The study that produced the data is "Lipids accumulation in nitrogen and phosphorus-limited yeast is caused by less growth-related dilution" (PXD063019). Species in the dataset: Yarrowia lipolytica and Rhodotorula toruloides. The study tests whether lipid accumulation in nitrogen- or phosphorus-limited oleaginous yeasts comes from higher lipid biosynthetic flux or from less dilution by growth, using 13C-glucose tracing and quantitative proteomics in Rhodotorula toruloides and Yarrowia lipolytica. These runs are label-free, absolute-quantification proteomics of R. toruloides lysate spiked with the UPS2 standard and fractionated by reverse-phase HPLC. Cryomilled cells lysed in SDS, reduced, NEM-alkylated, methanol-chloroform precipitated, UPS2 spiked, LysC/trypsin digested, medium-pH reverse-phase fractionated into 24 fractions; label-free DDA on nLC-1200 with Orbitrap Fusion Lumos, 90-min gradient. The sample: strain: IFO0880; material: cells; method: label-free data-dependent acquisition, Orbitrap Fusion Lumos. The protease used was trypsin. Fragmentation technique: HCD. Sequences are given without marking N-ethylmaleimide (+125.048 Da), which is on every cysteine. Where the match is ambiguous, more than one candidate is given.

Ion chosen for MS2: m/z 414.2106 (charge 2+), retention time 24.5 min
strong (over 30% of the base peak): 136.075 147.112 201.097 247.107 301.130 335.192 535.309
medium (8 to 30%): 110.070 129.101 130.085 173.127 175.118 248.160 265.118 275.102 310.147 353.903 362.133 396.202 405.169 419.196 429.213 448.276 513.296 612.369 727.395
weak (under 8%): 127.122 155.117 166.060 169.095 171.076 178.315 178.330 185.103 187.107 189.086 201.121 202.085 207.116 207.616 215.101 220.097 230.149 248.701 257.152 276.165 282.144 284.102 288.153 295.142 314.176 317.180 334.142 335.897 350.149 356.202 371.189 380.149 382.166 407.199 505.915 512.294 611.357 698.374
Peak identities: y1 +K = 147.11; y2 +T = 248.16; y3 +S = 335.19; y4 +I = 448.28; y5 +S = 535.31; y6 +Y = 698.37; b3 +EYS = 380.15; y1-18 = 129.10; y1-17 = 130.09; y2-18 = 230.15; y3-18 = 317.18; b2-18 = 275.10; b3-18 = 362.13; a2 = 265.12; ST-18 internal = 171.08; ST internal = 189.09; SIS internal = 288.15; immonium Y = 136.08
ID: EYSISTK [99%]
Calculated mass: 826.4072 Da
Precursor error: -0.7 ppm
Intensity explained: 46%
Backbone bonds with an ion: 6 of 6
Order not shown by the fragments: none